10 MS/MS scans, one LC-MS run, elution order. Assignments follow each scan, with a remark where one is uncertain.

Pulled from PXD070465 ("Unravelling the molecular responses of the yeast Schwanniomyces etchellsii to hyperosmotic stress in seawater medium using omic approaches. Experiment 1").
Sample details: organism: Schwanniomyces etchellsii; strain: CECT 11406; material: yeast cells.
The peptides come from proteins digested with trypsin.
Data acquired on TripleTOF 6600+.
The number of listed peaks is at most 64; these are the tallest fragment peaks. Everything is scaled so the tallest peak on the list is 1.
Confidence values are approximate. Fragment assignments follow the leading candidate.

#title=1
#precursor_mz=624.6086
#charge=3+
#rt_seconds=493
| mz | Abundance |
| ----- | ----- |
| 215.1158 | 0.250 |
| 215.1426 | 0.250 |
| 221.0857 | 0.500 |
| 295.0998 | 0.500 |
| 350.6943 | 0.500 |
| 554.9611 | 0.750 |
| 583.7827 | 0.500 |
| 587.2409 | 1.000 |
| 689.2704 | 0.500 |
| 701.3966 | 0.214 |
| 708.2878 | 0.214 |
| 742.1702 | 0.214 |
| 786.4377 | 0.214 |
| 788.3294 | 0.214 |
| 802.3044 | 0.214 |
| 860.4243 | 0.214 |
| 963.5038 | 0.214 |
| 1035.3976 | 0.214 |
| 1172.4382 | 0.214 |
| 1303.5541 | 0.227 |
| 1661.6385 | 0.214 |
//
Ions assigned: none made
Best hit: unidentified
Observed mass: 1870.804 Da

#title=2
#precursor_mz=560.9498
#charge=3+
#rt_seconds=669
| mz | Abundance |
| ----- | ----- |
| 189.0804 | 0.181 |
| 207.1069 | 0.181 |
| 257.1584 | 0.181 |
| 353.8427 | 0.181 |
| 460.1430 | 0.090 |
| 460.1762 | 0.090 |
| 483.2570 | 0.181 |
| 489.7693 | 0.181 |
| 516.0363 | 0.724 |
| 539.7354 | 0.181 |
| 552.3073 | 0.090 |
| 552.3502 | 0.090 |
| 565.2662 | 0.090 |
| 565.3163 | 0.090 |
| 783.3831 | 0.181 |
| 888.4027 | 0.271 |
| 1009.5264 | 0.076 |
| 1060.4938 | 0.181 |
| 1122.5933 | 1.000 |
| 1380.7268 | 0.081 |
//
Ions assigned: none made
Best hit: unassigned
Observed mass: 1679.828 Da

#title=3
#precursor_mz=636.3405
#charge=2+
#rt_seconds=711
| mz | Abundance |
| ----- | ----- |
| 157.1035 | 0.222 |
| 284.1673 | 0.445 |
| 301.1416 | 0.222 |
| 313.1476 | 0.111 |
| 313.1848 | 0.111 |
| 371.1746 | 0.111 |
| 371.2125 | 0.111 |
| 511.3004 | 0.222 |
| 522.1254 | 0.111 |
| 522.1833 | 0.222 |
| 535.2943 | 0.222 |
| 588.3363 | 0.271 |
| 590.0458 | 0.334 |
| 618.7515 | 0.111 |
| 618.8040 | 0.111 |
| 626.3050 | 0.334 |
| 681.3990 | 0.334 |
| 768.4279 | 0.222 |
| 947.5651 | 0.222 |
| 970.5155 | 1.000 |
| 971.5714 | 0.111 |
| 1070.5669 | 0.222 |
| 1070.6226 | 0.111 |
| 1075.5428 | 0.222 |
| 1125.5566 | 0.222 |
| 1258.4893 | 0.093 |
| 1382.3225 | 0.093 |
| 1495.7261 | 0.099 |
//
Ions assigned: 284.1673 (y2), 511.3004 (y4), 535.2943 (y10^2), 681.3990 (y6), 970.5155 (y9), 1125.5566 (b11)
Best hit: TTVSAMAVVQHK
Confidence in the match: 85%
Molecular formula: C54H94N16O17S
Share of listed intensity explained: 39%
Bond coverage: 6 of 11
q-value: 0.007
Observed mass: 1270.666 Da
Order not shown by the fragments: S4-M6, A7-V8, V9-Q10

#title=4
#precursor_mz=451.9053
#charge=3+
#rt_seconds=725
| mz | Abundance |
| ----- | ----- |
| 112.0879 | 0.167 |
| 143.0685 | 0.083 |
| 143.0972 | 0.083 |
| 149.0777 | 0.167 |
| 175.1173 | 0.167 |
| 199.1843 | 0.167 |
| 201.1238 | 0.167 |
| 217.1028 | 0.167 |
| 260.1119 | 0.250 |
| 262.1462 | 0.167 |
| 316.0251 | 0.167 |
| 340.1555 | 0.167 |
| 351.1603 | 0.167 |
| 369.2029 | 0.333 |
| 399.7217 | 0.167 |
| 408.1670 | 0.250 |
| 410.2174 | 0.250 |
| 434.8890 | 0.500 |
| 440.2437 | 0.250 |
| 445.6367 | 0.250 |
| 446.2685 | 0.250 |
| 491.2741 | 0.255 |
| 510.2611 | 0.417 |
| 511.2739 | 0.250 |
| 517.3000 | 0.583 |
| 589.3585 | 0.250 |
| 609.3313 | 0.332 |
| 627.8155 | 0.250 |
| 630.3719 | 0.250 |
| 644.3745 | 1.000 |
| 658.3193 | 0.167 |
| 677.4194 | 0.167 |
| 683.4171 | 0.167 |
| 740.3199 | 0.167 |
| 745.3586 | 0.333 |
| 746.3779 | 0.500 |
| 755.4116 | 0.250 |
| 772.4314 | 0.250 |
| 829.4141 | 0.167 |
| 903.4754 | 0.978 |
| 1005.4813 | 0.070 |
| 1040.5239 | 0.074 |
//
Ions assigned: 175.1173 (y1), 262.1462 (y2), 510.2611 (y4), 511.2739 (b5-H2O), 609.3313 (y5), 627.8155 (y11^2), 745.3586 (b7)
Best hit: VSKDVSEVTFSR
Confidence in the match: 85%
Molecular formula: C58H96N16O21
Share of listed intensity explained: 17%
Bond coverage: 5 of 11
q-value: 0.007
Observed mass: 1352.694 Da
Order not shown by the fragments: S2-E7, T9-F10

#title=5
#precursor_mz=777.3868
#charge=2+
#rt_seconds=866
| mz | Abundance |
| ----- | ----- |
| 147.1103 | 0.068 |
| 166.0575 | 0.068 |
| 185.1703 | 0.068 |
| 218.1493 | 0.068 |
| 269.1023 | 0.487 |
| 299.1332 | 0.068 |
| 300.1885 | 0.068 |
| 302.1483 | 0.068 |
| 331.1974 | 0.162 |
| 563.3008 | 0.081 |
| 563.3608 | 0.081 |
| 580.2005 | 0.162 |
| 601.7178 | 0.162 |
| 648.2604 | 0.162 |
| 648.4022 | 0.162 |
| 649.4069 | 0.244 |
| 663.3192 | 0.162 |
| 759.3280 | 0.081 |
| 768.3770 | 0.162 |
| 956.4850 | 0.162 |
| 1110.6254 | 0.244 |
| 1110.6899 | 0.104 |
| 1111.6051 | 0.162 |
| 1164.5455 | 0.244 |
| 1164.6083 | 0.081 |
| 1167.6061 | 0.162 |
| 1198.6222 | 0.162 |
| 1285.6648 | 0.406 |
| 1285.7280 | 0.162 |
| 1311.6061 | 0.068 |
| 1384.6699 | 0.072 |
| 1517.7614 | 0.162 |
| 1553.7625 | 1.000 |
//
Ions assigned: 147.1103 (y1), 269.1023 (b2), 299.1332 (int. SNP), 300.1885 (int. VLS), 331.1974 (y3), 768.3770 (precursor-H2O^2), 956.4850 (y9), 1198.6222 (y11), 1285.6648 (y12)
Best hit: MHSEISNPDVLSPK
Confidence in the match: 70%
Observed mass: 1552.759 Da

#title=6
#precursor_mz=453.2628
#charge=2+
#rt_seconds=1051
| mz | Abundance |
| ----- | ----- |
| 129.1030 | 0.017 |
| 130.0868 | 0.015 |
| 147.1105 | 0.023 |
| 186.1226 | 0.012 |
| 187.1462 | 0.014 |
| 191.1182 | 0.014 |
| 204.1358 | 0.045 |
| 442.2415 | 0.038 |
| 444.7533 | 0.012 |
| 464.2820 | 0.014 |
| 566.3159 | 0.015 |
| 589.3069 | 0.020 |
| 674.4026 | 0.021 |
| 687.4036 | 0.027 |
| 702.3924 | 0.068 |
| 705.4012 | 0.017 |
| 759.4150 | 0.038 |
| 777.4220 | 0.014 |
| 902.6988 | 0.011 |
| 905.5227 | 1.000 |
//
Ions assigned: 129.1030 (y1-H2O), 130.0868 (y1-NH3), 147.1105 (y1), 186.1226 (y2-H2O), 204.1358 (y2), 442.2415 (b4), 444.7533 (precursor-NH3^2), 464.2820 (y4), 589.3069 (b5), 702.3924 (b6), 759.4150 (b7), 905.5227 (precursor)
Best hit: GLRDFLGK
Confidence in the match: 90%
Molecular formula: C41H68N12O11
Share of listed intensity explained: 91%
Bond coverage: 4 of 7
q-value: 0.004
Observed mass: 904.511 Da
Order not shown by the fragments: G1-D4

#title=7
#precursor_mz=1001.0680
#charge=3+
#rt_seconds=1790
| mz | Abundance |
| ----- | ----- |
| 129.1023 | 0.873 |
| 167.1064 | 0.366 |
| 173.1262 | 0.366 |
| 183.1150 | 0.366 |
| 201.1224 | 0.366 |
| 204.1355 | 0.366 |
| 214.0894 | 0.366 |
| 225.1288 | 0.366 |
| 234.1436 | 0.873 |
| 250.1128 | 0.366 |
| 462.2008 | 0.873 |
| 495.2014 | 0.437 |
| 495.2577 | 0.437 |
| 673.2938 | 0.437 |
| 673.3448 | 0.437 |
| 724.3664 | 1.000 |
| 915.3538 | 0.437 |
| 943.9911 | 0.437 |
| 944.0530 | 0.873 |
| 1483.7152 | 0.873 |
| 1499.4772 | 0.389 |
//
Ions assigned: none made
Best hit: unassigned
Observed mass: 3000.182 Da

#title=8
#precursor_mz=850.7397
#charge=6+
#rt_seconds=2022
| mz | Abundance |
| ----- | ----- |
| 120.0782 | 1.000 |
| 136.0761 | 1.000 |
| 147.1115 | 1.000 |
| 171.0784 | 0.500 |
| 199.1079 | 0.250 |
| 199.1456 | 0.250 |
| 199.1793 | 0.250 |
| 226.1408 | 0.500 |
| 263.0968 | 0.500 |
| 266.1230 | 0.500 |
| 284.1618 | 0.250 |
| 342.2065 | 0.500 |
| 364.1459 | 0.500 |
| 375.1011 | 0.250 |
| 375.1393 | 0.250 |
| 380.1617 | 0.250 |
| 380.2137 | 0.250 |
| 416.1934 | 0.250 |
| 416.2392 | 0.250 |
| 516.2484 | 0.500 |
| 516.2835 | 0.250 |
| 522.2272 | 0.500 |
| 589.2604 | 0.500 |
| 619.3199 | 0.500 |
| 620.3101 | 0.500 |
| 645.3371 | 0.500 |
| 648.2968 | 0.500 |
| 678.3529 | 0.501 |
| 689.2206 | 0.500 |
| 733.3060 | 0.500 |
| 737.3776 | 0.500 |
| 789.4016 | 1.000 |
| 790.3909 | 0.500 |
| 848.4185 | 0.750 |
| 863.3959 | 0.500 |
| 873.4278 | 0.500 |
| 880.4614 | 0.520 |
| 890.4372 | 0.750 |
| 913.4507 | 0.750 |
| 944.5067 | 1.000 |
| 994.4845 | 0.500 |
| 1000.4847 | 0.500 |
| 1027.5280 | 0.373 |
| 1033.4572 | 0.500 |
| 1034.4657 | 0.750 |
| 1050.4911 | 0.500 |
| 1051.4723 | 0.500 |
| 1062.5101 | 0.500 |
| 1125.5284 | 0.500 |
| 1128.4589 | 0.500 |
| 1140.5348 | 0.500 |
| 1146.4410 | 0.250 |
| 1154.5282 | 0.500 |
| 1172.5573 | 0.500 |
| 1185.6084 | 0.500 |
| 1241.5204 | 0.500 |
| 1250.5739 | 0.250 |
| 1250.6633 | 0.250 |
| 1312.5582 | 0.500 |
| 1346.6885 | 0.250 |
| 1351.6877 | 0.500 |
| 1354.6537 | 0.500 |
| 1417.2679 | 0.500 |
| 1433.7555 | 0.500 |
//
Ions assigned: none made
Best hit: no confident match
Observed mass: 5098.395 Da

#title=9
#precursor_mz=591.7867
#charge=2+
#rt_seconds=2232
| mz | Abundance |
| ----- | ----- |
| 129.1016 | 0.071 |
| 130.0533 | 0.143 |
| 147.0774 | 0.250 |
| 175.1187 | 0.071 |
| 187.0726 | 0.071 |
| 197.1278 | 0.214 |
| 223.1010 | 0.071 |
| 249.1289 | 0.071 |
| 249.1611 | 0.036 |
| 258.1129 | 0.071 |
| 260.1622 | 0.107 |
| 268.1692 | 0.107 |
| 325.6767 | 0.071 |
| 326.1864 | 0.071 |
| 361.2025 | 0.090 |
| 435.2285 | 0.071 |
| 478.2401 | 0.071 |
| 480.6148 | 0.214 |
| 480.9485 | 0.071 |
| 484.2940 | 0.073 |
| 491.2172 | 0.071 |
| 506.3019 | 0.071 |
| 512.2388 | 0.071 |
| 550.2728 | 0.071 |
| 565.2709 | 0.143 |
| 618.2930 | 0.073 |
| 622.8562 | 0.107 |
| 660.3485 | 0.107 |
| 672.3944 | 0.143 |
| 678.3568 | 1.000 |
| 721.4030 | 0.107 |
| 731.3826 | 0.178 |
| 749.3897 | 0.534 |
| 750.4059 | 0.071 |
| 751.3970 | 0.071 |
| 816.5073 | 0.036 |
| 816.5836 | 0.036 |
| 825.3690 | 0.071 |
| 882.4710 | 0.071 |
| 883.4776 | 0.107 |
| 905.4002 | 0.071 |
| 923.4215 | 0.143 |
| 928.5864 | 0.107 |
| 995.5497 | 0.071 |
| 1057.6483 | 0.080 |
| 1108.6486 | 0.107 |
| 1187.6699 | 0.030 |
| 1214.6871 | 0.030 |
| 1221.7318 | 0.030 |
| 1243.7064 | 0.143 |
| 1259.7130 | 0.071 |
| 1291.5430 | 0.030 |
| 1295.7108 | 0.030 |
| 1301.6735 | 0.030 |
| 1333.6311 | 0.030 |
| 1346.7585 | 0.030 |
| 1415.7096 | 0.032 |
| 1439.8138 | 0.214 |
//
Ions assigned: 130.0533 (y1-NH3), 147.0774 (y1), 260.1622 (y2), 491.2172 (b4), 506.3019 (y4), 923.4215 (b8)
Best hit: EFDVADFVIQ
Confidence in the match: 65%
Observed mass: 1181.559 Da

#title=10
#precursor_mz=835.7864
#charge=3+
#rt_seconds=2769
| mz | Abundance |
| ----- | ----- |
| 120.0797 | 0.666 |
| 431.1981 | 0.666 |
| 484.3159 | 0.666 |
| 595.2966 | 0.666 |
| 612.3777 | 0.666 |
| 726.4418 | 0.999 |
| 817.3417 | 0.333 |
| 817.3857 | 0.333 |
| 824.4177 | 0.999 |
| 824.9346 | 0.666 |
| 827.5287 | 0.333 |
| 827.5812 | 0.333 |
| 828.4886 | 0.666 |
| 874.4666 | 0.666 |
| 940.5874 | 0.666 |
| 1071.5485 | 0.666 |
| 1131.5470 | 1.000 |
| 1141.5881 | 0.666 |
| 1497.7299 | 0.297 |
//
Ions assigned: 120.0797 (imm. F), 484.3159 (y4), 726.4418 (y6), 940.5874 (y8), 1131.5470 (b10)
Best hit: VELTGRDMTQFVSTLTELVLPR
Confidence in the match: 45%
Observed mass: 2504.337 Da